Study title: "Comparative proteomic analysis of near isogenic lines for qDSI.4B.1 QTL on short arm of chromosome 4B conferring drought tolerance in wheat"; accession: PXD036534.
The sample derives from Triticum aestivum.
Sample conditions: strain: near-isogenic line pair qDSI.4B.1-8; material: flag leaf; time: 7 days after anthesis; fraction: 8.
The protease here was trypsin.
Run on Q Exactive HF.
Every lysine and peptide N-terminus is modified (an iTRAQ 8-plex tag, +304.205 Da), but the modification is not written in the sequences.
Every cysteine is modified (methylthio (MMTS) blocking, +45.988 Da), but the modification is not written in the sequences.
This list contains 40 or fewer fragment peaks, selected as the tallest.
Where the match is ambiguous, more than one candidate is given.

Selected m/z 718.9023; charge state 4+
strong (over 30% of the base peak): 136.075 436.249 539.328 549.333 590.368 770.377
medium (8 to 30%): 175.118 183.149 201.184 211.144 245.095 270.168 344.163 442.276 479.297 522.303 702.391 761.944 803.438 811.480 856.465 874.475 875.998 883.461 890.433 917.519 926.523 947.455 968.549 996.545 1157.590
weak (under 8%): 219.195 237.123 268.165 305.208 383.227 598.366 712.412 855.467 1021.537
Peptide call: MIPTKPM[Oxidation]VVETFATYPPLGR 0.99
Modified residues: oxidation on M7; Elemental formula: C118[13C]14H214N30[15N]2O34S2; Mass error: -1.8 ppm; Explained intensity: 73%; Precursor neutral mass: 2871.580 Da
Labelled peaks: immonium Y = 136.075, y1 = 175.118, internal-IP-CO = 183.149, internal-IP = 211.144, internal-PM[Oxidation] = 245.095, internal-PLG = 268.165, y5²⁺ = 270.168, whole tag = 305.208, internal-PM[Oxidation]V = 344.163, b1 = 436.249, y4 = 442.276, y5-NH3 = 522.303, y5 = 539.328, b2 = 549.333, b5²⁺ = 590.368, y6 = 702.391, b7²⁺ = 712.412, b8²⁺ = 761.944, y7 = 803.438, b9²⁺ = 811.480, y8-H2O = 856.465, y8 = 874.475, b10²⁺ = 875.998, b11-H2O²⁺ = 917.519, b11²⁺ = 926.523, y9 = 1021.537